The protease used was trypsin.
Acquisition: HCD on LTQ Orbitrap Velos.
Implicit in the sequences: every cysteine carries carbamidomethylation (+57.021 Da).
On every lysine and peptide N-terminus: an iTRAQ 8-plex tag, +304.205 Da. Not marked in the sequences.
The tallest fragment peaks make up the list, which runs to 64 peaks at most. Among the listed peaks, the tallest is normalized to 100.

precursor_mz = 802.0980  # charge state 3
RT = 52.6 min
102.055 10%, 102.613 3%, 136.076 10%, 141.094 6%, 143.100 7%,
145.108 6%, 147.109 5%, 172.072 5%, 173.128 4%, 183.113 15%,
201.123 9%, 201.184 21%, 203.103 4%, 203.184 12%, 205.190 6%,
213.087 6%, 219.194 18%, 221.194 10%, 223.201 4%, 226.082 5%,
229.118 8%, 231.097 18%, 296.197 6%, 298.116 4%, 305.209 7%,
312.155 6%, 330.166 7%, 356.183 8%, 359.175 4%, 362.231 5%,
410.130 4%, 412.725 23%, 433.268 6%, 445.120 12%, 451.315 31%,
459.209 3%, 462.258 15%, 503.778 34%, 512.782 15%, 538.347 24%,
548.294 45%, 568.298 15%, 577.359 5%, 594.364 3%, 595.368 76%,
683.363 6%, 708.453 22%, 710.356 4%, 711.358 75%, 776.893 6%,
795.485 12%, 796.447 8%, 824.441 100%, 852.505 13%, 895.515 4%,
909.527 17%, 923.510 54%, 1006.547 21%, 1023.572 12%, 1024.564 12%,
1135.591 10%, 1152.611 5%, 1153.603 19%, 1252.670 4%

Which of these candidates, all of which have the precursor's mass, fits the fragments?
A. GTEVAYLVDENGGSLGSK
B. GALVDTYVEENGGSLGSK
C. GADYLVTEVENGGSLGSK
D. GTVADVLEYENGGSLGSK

Selected: C, GADYLVTEVENGGSLGSK. A count of matched b and y ions gives 11 for A, 13 for B, 18 for C and 11 for D.

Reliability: 0.99
What each peak is: 102.055: imm(E); 136.076: imm(Y); 172.072: NG internal; 173.128: VT-CO internal; 183.113: VT-H2O internal; 201.123: VT internal; 203.103: TE-CO internal; 213.087: TE-H2O internal; 229.118: EV internal; 231.097: TE internal; 305.209: cleaved tag; 312.155: VTE-H2O internal; 330.166: VTE internal; 362.231: b1; 433.268: b2; 451.315: y1; 459.209: TEVE internal; 503.778: y8-NH3²⁺; 538.347: y2; 548.294: b3; 568.298: y9-NH3²⁺; 577.359: y3-H2O; 595.368: y3; 683.363: a4; 708.453: y4; 711.358: b4; 795.485: y5; 796.447: a5; 824.441: b5; 852.505: y6; 895.515: a6; 909.527: y7; 923.510: b6; 1006.547: b7-H2O; 1023.572: y8; 1024.564: b7; 1135.591: b8-H2O; 1152.611: y9; 1153.603: b8; 1252.670: b9